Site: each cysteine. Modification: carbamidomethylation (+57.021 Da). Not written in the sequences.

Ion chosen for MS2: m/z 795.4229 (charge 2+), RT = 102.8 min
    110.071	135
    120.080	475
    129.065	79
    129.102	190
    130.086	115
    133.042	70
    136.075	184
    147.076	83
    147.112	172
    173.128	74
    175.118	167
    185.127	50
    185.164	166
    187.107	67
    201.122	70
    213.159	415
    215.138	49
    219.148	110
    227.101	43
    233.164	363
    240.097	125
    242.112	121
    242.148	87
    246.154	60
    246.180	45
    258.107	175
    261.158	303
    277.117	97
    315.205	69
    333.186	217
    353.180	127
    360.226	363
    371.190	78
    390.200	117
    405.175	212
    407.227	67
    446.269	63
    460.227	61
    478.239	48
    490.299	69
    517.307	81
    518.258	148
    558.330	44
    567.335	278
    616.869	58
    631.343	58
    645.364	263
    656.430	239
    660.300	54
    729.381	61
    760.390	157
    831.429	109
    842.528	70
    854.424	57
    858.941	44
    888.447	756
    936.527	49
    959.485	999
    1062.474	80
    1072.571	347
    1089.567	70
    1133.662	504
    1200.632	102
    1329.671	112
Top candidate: LFEQLAGADQAISAR [strong, 90%]
Modified residues: none
Calculated monoisotopic mass: 1588.8209 Da
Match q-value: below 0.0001
Neutral mass: 1588.831 Da
Order not fixed by the main ion series: L1-F2
Fragment assignments: y10 at 959.485, y9 at 888.447, imm(F) at 120.080, a2 at 233.164, y11 at 1072.571, b2 at 261.158, y6 at 645.364, y3 at 333.186, FEQ internal at 405.175, EQ internal at 258.107, y1 at 175.118, y7 at 760.390, b4 at 518.258, EQL-H2O internal at 353.180, EQ-H2O internal at 240.097, b3 at 390.200, y13 at 1329.671, y8 at 831.429, y12 at 1200.632, FE internal at 277.117, QL internal at 242.148, y5 at 517.307, AG internal at 129.065, EQL internal at 371.190, IS-CO internal at 173.128, IS internal at 201.122, y4 at 446.269, y2 at 246.154, b5 at 631.343, LA internal at 185.127

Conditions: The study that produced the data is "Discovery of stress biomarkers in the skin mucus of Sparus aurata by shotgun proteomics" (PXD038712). The material is from Sparus aurata. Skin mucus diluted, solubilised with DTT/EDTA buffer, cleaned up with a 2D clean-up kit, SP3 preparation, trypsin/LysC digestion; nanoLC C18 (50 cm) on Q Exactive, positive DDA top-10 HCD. Sample conditions: material: skin mucus; treatment: hypoxia. Digestion protease: trypsin. Tandem mass spectra were obtained on Q Exactive.